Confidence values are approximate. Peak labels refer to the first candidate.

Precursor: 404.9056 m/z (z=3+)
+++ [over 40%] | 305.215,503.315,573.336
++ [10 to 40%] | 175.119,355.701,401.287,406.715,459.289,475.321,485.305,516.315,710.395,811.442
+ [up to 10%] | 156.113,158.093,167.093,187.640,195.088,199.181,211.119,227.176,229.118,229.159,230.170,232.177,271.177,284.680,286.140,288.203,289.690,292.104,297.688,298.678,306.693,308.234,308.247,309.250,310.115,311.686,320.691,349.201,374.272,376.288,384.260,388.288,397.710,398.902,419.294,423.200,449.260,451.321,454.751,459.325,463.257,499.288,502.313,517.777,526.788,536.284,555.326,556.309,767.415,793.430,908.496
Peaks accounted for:
mz,ion
175.119,y1
288.203,y2
401.287,y3
516.315,y4
573.336,y5
710.395,y6
355.701,y6++
811.442,y7
503.315,b2
320.691,b3++
349.201,b4++
406.715,b5++
463.257,b6++
158.093,y1-NH3
271.177,y2-NH3
384.260,y3-NH3
499.288,y4-NH3
555.326,y5-H2O
556.309,y5-NH3
793.430,y7-H2O
485.305,b2-H2O
311.686,b3-H2O++
397.710,b5-H2O++
374.272,a1
475.321,a2
398.902,parent-H2O+++
167.093,internal HG-CO
195.088,internal HG
199.181,internal II-CO
227.176,internal II
229.118,internal DI
286.140,internal GDI
310.115,internal HGD
423.200,internal HGDI
305.215,whole tag
Suggested sequence: (tmtpro)-PTHGDIIR
Reliability: 99%
Modifications: a TMTpro tag on the N-terminus
Molecular formula: C47[13C]7H90N14[15N]2O15
Calculated mass: 1211.6947 Da
Mass error: +0.2 ppm
Intensity explained: 84%
Bonds covered: 7 of 7
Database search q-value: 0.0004
Species: Mus musculus
Precursor neutral mass: 1211.695 Da
Order not shown by the fragments: none

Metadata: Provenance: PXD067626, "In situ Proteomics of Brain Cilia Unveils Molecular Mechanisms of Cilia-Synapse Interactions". The sample originates from Mus musculus. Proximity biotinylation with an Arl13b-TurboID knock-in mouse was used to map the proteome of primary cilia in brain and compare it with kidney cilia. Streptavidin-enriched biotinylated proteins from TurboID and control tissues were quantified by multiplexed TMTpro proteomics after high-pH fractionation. The sample: extract: streptavidin-enriched biotinylated proteins; fraction: fraction 7. The digest was prepared with trypsin. Ion dissociation was performed by HCD.